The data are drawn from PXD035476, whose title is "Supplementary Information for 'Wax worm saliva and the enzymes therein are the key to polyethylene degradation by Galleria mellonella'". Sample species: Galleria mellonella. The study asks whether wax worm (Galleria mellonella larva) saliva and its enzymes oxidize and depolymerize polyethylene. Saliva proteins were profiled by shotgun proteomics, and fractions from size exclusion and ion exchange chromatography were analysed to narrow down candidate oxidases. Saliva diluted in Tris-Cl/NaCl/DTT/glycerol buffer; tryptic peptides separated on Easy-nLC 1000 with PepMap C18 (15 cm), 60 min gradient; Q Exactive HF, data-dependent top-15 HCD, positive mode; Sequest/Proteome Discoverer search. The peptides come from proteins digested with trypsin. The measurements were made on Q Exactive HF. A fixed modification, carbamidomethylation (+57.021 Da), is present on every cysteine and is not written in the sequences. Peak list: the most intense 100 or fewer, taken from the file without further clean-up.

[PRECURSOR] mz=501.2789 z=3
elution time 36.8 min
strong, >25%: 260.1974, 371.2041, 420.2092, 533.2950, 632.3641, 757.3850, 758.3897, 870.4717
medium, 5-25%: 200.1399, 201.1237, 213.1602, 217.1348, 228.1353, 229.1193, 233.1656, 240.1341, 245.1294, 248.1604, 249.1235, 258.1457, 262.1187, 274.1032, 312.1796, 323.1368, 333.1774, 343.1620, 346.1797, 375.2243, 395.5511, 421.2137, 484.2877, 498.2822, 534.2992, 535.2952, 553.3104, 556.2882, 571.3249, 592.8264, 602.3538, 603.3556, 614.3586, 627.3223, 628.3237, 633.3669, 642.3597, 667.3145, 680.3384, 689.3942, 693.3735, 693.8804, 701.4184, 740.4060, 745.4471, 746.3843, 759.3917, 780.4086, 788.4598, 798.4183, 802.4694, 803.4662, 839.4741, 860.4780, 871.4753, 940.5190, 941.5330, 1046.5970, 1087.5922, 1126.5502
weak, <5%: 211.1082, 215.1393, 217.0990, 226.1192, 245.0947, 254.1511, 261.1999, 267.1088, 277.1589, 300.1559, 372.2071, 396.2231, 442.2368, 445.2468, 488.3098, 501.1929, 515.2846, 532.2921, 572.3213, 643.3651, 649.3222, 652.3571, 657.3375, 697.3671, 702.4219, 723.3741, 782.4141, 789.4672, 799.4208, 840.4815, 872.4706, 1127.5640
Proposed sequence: RVDISADLVLSGEK (high)
Mods: none
Calculated mass: 1500.8148 Da
Precursor error: +0.1 ppm
Precursor neutral mass: 1500.815 Da
Order not shown by the fragments: R1-D3, G12-K14
Ions assigned:
b7	757.3850
y5	533.2950
b7 M+1	758.3897
y4	420.2092
y6	632.3641
b8	870.4717
b3	371.2041
y5 M+1	534.2992
b5-H2O	553.3104
internal IS	201.1237
b6	642.3597
b4	484.2877
b5	571.3249
y8	860.4780
y3	333.1774
y6 M+1	633.3669
b8 M+1	871.4753
b7 M+2	759.3917
y7	745.4471
y4 M+1	421.2137
internal DI	229.1193
internal SAD	274.1032
y2-H2O	258.1457
y6-H2O	614.3586
internal LV	213.1602
b5-H2O++	277.1589
b3 M+1	372.2071
y5-H2O	515.2846
internal ADL	300.1559
b6 M+1	643.3651